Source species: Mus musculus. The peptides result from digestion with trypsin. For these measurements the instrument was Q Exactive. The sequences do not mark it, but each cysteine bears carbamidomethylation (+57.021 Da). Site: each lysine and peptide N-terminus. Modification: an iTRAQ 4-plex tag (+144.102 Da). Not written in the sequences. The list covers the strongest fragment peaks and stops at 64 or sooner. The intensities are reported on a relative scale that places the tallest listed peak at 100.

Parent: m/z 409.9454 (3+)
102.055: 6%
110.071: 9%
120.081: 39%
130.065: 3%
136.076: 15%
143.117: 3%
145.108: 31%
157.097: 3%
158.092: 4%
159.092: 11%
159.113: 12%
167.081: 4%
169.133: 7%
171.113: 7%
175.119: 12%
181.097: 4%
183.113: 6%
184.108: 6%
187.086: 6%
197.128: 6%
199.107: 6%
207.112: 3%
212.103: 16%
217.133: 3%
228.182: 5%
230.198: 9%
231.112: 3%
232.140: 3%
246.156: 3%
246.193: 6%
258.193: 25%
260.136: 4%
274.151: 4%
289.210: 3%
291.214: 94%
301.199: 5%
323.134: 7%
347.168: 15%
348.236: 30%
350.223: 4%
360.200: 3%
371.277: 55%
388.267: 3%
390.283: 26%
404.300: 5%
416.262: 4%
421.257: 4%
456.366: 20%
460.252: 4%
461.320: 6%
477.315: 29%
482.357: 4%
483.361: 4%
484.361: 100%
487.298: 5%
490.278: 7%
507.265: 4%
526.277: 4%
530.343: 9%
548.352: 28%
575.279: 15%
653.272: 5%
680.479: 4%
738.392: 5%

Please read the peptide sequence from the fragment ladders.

Charge 3+ and m/z 409.9454 put the neutral mass of the precursor at 1226.814 Da.

y series, C-terminal end first, starting from the mass of water plus a proton (19.018):
y1 291.214: +272.196 = K(+144.10)
y2 390.283: +99.069 = V
y3 477.315: +87.032 = S
y4 548.352: +71.037 = A
Subtracting the last y ion from MH+: 679.47 = an unread stretch

For the b series, read from the N-terminus and start from a proton (1.007):
b1 258.193: +257.186 = L/I with the terminal +144.10
b2 371.277: +113.084 = L/I
b3 484.361: +113.084 = L/I
b5 680.479: +196.118 = perhaps P + V (order unknown)

Together the steps give LLL(196.118 Da)ASVK, with each open stretch written as its mass. Read L as L or I.

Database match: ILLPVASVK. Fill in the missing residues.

PV accounts for the 196.118 gap (calc. 196.121).
Calculated mass 1226.821 Da; observed 1226.814 Da.

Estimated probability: 0.99
Peak assignments:
m/z 143.117: internal VA-28
m/z 145.108: tag ion
m/z 169.133: internal PV-28
m/z 171.113: internal VA
m/z 197.128: internal PV
m/z 230.198: a1
m/z 258.193: b1
m/z 291.214: y1
m/z 371.277: b2
m/z 390.283: y2
m/z 456.366: a3
m/z 477.315: y3
m/z 484.361: b3
m/z 530.343: y4-18
m/z 548.352: y4
m/z 680.479: b5